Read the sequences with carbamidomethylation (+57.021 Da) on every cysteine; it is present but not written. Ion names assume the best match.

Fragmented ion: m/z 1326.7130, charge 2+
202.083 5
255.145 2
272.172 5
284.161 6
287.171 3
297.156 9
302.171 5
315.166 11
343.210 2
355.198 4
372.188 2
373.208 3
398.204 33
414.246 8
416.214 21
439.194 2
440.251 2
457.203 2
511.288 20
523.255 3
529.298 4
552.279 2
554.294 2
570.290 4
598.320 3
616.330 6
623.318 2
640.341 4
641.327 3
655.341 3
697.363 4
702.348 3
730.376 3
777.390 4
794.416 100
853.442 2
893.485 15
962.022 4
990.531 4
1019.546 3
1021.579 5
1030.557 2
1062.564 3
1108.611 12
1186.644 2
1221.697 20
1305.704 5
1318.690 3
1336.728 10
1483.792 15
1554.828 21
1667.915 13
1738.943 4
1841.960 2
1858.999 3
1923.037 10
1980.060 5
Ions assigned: 794.416 [y8], 398.204 [b4-H2O], 1554.828 [y15], 416.214 [b4], 511.288 [b5-H2O], 1221.697 [y12], 1483.792 [y14], 893.485 [y9], 1667.915 [y16], 1108.611 [y11], 315.166 [b3], 1336.728 [y13], 1923.037 [y19], 297.156 [b3-H2O], 414.246 [y4], 284.161 [SLT-H2O internal], 616.330 [b6], 202.083 [b2], 1021.579 [y10], 1980.060 [y20], 302.171 [SLT internal], 272.172 [y2], 697.363 [y7], 962.022 [y19 2+], 640.341 [y6], 1738.943 [y17], 777.390 [y8-NH3], 990.531 [y20 2+], 529.298 [b5], 1062.564 [y22 2+], 730.376 [b8], 287.171 [a3], 523.255 [PGPEAA internal], 655.341 [b7-H2O], 598.320 [b6-H2O], 1858.999 [b19], 623.318 [y6-NH3], 255.145 [y2-NH3], 440.251 [PSALA internal], 1841.960 [b19-NH3], 343.210 [y3]
First choice: [+43.0058]-ASLTLSGGPSALAFDLSKVPGPEAAPR 99%
Mods: carbamylation on the N-terminus; Formula: C117H190N32O38; Mass error: +7.4 ppm; Protein: Protein PAXX (PAXX, Q9BUH6); Position in protein: 94-120; Precursor neutral mass: 2651.411 Da

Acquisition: Taxon: Homo sapiens. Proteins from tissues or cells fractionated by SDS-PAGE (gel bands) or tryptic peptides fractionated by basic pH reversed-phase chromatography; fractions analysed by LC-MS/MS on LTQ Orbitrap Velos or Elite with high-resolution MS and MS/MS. Conditions of this sample: clinical group: histologically normal; time: adult; material: natural killer cells; extract: basic reversed-phase peptide fractionation; method: basic reversed-phase fractionation, LTQ Orbitrap Elite; fraction: 27. The digest was prepared with trypsin. Precursor fragmentation: HCD.